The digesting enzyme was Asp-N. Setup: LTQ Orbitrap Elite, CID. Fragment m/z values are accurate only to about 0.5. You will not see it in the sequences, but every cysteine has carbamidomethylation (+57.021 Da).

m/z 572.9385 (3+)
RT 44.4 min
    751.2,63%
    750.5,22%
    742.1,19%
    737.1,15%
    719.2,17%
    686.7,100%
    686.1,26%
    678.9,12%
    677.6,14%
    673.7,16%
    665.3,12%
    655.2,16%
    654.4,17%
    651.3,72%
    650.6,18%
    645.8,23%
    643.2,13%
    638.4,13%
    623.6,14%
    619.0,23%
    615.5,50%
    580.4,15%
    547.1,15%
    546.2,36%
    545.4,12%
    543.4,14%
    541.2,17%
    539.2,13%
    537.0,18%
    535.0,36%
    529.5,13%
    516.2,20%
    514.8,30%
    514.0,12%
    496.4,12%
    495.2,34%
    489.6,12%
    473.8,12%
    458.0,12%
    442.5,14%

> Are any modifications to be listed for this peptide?
Yes, modified as follows: oxidation on M13.

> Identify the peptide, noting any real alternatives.
DTEAAAKEQKVGM(ox)WH
Probability correct: 98%

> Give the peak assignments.
y4 546.2 | y10++ 615.5 | y11++ 651.3 | y12++ 686.7 | y13++ 751.2 | y14+++ 535.0 | b10++ 537.0 | b6-H2O 541.2 | y4 isotope 547.1

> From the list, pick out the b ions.
b10.

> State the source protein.
Staphylococcal nuclease domain-containing protein 1 (snd1, Q9Y7U7), residues 611 to 625.

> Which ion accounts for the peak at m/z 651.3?
The m/z 651.3 peak is y11++, meaning the last 11 residues (AAKEQKVGMWH), charge 2+.